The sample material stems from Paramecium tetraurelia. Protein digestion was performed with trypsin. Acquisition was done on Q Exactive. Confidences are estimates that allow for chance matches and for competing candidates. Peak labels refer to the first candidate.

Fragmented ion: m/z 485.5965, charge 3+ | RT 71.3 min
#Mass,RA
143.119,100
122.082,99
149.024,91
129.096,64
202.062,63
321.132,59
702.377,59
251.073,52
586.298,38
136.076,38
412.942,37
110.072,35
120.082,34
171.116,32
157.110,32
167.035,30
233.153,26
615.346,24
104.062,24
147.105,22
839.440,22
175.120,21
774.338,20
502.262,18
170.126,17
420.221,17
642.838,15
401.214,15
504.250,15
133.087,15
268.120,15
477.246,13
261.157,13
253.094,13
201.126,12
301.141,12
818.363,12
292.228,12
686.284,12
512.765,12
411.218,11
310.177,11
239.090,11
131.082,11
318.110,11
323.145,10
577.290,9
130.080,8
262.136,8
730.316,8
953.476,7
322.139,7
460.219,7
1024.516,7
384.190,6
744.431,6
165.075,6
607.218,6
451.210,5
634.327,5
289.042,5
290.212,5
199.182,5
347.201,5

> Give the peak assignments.
175.120 y1, 401.214 y3, 502.262 y4, 615.346 y5, 702.377 y6, 839.440 y7, 420.221 y7^2, 953.476 y8, 477.246 y8^2, 1024.516 y9, 512.765 y9^2, 586.298 y10^2, 642.838 y11^2, 157.110 y1-H2O, 384.190 y3-NH3, 411.218 y7-H2O^2, 504.250 y9-NH3^2, 577.290 y10-H2O^2, 634.327 y11-NH3^2, 143.119 a2, 323.145 int. ANH, 110.072 H immonium, 120.082 F immonium

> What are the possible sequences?
GILFANHSITPER
Probability correct: 0.99